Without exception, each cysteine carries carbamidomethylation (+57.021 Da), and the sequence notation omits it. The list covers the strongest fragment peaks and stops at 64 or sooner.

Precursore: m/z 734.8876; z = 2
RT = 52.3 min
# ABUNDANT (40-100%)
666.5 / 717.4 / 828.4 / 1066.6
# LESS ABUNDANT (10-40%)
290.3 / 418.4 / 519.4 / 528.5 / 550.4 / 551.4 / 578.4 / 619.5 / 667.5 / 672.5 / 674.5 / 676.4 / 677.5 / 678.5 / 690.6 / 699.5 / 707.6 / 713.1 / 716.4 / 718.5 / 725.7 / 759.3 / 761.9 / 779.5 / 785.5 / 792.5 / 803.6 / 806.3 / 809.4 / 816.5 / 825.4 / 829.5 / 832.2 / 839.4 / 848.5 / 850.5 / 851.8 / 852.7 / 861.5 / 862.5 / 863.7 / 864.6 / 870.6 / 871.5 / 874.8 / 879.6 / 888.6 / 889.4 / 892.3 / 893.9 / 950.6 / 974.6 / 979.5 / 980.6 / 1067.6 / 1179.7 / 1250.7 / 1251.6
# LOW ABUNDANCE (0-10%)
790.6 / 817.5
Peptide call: FAALSEALFTAEAK - near certain, 99%
Monoisotopic mass: 1467.7609 Da
Precursor error: -0.2 ppm
Cleavages seen: 10 of 13
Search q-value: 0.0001
From protein: SKI-interacting protein SKIP SNW domain-containing protein (CHLRE_01g051100v5, A0A2K3E831)
Residues: 277-290
Fragment matches:
- y10, 1066.6
- y6, 666.5
- y8, 850.5
- y9, 979.5
- y7, 779.5
- y10 isotope, 1067.6
- b8, 803.6
- y5, 519.4
- b12, 1251.6
- b7-H2O, 672.5
- b9, 950.6
- y9 isotope, 980.6
- y11, 1179.7
- b8-H2O, 785.5
- y12, 1250.7
- b3, 290.3
- y6 isotope, 667.5
- y4, 418.4
- b6, 619.5

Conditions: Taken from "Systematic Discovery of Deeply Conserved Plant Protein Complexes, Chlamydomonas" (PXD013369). The sample comes from Chlamydomonas reinhardtii. Sample conditions: run type: fraction series; material: whole cells; fraction: 50. Peptides were generated by digestion with trypsin. For these spectra the fragmentation method was CID. Fragment masses are of low resolution, good to about 0.5 m/z.